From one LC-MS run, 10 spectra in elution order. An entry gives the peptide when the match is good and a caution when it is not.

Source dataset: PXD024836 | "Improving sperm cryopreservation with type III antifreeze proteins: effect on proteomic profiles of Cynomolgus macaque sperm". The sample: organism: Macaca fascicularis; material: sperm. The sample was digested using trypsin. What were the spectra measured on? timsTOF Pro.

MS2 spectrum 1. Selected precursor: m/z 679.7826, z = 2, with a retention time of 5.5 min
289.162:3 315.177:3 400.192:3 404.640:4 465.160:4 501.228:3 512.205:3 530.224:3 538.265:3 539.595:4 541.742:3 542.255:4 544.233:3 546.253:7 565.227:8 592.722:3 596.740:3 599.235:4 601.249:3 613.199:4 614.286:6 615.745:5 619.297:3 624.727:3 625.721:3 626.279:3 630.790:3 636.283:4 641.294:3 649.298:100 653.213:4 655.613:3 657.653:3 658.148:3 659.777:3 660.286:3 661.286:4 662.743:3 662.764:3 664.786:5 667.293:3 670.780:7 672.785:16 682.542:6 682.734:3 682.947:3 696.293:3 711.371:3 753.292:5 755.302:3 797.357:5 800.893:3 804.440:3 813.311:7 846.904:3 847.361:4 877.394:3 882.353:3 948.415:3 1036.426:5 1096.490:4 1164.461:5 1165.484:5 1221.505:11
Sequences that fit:
- HGESTWN[Deamidated]QENR (probable)
PTMs: deamidation on N7
Precursor error: -10.3 ppm
Cleavages seen: 8 of 10
Annotated peaks:
* 289.162 = y2
* 400.192 = y3-H2O
* 512.205 = b5
* 546.253 = y4
* 592.722 = b10^2
* 661.286 = y5
* 670.780 = parent-H2O^2
* 813.311 = b7
* 847.361 = y6
* 948.415 = y7
* 1164.461 = y9
* 1221.505 = y10

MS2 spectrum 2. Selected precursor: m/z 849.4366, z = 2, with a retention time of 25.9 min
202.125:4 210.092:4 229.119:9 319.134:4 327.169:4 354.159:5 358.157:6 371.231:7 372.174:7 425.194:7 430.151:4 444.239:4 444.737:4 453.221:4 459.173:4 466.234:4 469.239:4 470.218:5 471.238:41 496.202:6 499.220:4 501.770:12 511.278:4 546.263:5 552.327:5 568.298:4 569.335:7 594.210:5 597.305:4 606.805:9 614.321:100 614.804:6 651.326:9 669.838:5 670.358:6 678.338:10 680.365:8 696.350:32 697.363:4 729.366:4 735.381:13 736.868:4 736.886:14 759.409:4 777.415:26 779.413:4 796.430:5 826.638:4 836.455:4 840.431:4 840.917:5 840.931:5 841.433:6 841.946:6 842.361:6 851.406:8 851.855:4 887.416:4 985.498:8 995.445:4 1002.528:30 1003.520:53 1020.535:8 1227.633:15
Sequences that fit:
- VEIEPQPQPE[Dehydrated]PTPVR (probable)
PTMs: dehydration on E10
Precursor error: -11.6 ppm
Cleavages seen: 8 of 14
Annotated peaks:
* 229.119 = b2
* 371.231 = y3
* 372.174 = int EIE
* 444.239 = y8-H2O^2
* 444.737 = y8-NH3^2
* 471.238 = b4
* 501.770 = y9^2
* 568.298 = b5
* 569.335 = y5
* 614.321 = y11^2
* 669.838 = y12-H2O^2
* 678.338 = b6-H2O
* 680.365 = y6
* 696.350 = b6
* 735.381 = y13^2
* 759.409 = y7-H2O
* 777.415 = y7
* 840.431 = parent-H2O^2
* 840.931 = parent-NH3^2
* 841.433 = parent-NH3^2+i
* 985.498 = y9-NH3
* 1002.528 = y9
* 1227.633 = y11

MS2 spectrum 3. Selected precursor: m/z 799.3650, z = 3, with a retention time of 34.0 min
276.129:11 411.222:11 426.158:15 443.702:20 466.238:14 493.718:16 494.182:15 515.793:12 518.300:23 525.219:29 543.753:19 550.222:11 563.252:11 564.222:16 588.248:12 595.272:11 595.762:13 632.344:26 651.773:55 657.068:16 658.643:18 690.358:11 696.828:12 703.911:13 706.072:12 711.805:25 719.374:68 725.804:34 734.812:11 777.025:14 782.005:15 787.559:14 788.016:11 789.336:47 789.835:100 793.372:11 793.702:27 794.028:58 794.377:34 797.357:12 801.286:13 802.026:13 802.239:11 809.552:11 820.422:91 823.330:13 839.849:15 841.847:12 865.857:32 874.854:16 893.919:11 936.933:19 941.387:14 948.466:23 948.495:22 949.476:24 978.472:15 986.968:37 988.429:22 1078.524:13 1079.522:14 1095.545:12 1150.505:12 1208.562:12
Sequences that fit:
- QENAVSHHT[Dehydrated]WEFQTSNPVFR (unlikely)
- QENAVSHHTWE[Dehydrated]FQTSNPVFR (unlikely)
- QENAVS[Dehydrated]HHTWEFQTSNPVFR (unlikely)
The peaks do not settle the modification site.
Annotated peaks for the first candidate:
* 426.158 = b4-NH3
* 493.718 = b9^2
* 518.300 = y4
* 525.219 = b5-NH3
* 632.344 = y5
* 696.828 = y11-H2O^2
* 719.374 = y6
* 793.372 = parent-H2O^3
* 793.702 = parent-NH3^3
* 820.422 = y7
* 988.429 = b17^2
* 1078.524 = y9-NH3
* 1079.522 = y9-NH3+i
* 1095.545 = y9

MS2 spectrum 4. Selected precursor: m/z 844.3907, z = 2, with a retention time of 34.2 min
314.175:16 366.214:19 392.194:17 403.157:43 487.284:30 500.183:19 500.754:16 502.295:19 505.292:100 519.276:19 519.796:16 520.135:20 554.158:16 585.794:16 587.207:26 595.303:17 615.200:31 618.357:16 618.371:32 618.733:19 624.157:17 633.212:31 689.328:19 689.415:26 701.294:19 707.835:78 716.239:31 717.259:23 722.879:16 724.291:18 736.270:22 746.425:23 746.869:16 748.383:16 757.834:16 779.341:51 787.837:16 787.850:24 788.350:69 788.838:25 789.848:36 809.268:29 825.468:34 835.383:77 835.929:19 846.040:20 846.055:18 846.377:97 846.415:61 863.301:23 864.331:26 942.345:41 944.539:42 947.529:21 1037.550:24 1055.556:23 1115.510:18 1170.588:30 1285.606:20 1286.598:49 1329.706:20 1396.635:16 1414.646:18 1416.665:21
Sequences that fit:
- LC[Carbamidomethyl]EDDE[Dehydrated]TPGALSGLTK (likely)
Annotated peaks:
* 403.157 = b3
* 487.284 = y5-H2O
* 500.183 = b4-H2O
* 505.292 = y5
* 519.276 = y11-H2O^2
* 585.794 = y12^2
* 615.200 = b5-H2O
* 618.371 = y6
* 633.212 = b5
* 689.415 = y7
* 707.835 = y14^2
* 746.425 = y8
* 779.341 = y15-NH3^2
* 787.850 = y15^2
* 825.468 = y9-H2O
* 835.383 = parent-H2O^2
* 942.345 = b8
* 944.539 = y10
* 1037.550 = y11-H2O
* 1055.556 = y11
* 1170.588 = y12
* 1285.606 = y13
* 1396.635 = y14-H2O
* 1414.646 = y14

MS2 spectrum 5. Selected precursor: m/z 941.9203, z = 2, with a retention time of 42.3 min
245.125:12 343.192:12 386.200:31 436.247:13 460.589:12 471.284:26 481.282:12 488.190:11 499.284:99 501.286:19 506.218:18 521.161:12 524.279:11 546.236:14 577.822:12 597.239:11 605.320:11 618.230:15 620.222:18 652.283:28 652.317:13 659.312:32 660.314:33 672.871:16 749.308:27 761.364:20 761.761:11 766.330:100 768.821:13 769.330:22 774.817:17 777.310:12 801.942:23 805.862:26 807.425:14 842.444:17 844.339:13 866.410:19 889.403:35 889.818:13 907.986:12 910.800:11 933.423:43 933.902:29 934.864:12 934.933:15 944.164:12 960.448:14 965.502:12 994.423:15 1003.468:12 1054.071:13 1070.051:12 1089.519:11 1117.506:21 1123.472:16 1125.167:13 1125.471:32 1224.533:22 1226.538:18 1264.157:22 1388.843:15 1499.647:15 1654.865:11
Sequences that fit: unidentified

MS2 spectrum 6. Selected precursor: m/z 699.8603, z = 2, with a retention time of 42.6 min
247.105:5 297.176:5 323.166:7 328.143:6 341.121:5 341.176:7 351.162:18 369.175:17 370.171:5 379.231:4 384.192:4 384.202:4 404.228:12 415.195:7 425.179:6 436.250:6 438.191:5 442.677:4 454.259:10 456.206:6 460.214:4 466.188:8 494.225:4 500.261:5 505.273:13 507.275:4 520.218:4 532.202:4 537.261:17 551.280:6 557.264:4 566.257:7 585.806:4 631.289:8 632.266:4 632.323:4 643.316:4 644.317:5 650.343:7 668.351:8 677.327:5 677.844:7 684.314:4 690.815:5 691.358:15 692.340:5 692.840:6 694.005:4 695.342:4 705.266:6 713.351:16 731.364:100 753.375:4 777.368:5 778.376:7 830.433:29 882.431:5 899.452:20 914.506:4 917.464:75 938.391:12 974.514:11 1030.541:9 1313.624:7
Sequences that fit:
- IDGT[Dehydrated]ISVPETWAK (likely)
- ID[Dehydrated]GTISVPETWAK (unlikely)
The peaks do not settle the modification site.
Annotated peaks for the first candidate:
* 341.176 = a4
* 351.162 = b4-H2O
* 369.175 = b4
* 404.228 = y3
* 505.273 = y4
* 551.280 = b6-H2O
* 585.806 = y11^2
* 643.316 = y12^2
* 650.343 = b7-H2O
* 668.351 = b7
* 691.358 = parent-NH3^2
* 713.351 = y6-H2O
* 731.364 = y6
* 830.433 = y7
* 899.452 = y8-H2O
* 917.464 = y8
* 1030.541 = y9

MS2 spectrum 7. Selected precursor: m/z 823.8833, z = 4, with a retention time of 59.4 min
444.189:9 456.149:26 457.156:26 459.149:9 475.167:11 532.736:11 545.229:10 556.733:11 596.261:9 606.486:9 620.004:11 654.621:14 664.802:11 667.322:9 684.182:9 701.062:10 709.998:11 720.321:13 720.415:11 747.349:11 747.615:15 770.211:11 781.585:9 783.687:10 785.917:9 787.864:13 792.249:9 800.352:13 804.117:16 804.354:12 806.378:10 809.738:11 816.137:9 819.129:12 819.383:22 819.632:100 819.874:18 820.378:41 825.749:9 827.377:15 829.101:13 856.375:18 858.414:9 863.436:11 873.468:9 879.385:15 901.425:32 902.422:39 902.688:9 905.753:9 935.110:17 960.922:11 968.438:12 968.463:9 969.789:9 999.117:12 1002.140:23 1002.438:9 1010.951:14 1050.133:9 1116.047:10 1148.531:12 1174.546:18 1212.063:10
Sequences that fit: not identified

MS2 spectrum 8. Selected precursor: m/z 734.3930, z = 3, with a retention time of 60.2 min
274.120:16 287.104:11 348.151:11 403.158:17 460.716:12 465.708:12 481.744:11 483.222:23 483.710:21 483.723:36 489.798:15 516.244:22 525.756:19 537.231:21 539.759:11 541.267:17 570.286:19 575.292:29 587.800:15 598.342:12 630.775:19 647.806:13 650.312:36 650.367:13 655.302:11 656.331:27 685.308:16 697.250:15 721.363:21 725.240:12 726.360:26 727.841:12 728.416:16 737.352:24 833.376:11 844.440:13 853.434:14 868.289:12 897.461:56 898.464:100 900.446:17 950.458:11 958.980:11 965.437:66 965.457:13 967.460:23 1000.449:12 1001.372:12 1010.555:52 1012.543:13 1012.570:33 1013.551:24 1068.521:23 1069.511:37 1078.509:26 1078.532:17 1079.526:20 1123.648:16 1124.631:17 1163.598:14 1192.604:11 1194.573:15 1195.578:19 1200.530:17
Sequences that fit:
- GHLDNISNNLLIGAINIE[Dehydrated]NGK (unlikely)
Annotated peaks:
* 483.222 = b9^2
* 539.759 = b10^2
* 656.331 = y6
* 737.352 = b7
* 833.376 = b8-H2O
* 965.437 = b9
* 1010.555 = y10
* 1123.648 = y11

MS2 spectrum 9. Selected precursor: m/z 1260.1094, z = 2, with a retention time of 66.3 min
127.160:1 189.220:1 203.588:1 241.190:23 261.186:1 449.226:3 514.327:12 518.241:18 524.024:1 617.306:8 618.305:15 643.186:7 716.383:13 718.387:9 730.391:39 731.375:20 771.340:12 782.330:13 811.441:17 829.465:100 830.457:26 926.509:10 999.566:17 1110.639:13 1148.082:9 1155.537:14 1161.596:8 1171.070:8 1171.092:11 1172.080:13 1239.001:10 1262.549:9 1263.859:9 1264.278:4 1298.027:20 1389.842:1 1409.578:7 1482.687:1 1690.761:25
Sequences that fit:
- IVSTTEVVPALDDLNSHVTC[Carbamidomethyl]SVY (possible)
Annotated peaks:
* 730.391 = b7
* 811.441 = b8-H2O
* 829.465 = b8
* 926.509 = b9
* 1110.639 = b11
* 1409.578 = y12
* 1690.761 = y15

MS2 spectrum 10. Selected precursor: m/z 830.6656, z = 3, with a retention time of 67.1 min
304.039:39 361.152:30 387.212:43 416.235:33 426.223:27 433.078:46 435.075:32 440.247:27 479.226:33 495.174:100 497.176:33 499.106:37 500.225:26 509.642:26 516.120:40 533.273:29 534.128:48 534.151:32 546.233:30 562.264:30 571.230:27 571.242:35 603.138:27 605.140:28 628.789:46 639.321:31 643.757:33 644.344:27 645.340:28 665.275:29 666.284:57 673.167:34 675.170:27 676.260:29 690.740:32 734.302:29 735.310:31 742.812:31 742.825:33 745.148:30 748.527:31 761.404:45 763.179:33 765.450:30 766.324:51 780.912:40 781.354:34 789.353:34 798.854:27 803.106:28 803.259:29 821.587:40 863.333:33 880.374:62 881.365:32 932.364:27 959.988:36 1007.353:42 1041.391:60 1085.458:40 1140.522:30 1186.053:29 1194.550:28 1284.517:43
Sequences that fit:
- C[Pyro-carbamidomethyl]C[Carbamidomethyl]ETSC[Carbamidomethyl]ILSLGSVC[Carbamidomethyl]NTGLC[Carbamidomethyl]C[Carbamidomethyl]R (possible)
Annotated peaks:
* 304.039 = b2
* 361.152 = int SC[Carbamidomethyl]I
* 433.078 = b3
* 495.174 = y3
* 516.120 = b4-H2O
* 534.128 = b4
* 603.138 = b5-H2O
* 665.275 = y5
* 763.179 = b6-H2O
* 766.324 = y6
* 798.854 = y14^2
* 863.333 = y7-NH3
* 880.374 = y7
* 1007.353 = b8
* 1085.458 = y19-NH3^2